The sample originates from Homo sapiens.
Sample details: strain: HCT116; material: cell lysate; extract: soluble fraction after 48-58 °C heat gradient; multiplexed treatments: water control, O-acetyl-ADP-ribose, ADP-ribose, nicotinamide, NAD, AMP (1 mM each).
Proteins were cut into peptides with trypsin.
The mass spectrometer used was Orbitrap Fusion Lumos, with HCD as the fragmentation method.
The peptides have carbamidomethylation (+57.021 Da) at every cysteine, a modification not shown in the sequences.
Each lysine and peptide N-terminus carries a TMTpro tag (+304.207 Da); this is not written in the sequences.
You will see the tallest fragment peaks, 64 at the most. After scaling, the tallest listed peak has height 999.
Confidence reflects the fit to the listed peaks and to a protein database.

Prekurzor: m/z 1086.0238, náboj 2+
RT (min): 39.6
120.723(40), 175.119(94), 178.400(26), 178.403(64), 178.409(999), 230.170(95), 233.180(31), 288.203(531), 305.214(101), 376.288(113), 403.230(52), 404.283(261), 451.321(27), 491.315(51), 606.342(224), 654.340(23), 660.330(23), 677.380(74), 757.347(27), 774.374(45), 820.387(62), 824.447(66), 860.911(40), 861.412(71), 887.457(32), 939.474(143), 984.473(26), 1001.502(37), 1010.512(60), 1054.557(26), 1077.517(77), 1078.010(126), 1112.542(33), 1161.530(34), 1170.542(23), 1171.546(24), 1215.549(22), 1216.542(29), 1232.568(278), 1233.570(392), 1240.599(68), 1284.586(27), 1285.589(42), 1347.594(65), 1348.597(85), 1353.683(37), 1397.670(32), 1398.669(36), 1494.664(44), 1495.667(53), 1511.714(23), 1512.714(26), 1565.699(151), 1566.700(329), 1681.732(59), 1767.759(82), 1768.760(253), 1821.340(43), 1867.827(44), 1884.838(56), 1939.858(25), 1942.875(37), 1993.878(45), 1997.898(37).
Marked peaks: 175.12 y1; 288.20 y2; 403.23 y3; 660.33 y5; 774.37 y6; 887.46 y7; 1001.50 y8; 1161.53 y9; 1232.57 y10; 1347.59 y11; 1494.66 y12; 1565.70 y13; 1767.76 y15; 404.28 b1; 491.32 b2; 606.34 b3; 677.38 b4; 824.45 b5; 939.47 b6; 1010.51 b7; 1170.54 b8; 1284.59 b9; 1397.67 b10; 1511.71 b11; 757.35 y6-NH3; 984.47 y8-NH3; 1215.55 y10-NH3; 376.29 a1; 1077.52 precursor-NH3²⁺; 305.21 whole tag; 1078.01 precursor-NH3²⁺ iso1; 1171.55 b8 iso1; 1216.54 y10-NH3 iso1; 1233.57 y10 iso1; 1285.59 b9 iso1; 1348.60 y11 iso1; 1398.67 b10 iso1; 1495.67 y12 iso1; 1512.71 b11 iso1
Proposed sequence: VSDAFDACNLNQEDLR
Posterior probability: 0.99
PTMs: only the fixed ones | Molecular formula: C84[13C]7H144N24[15N]2O33S | Calculated mass: 2170.0285 Da | Matched intensity: 59% | Cleavages seen: 14 of 15 | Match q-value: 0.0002 | Species: Homo sapiens | Precursor neutral mass: 2170.033 Da | Peptide ends: one end was not made by the enzyme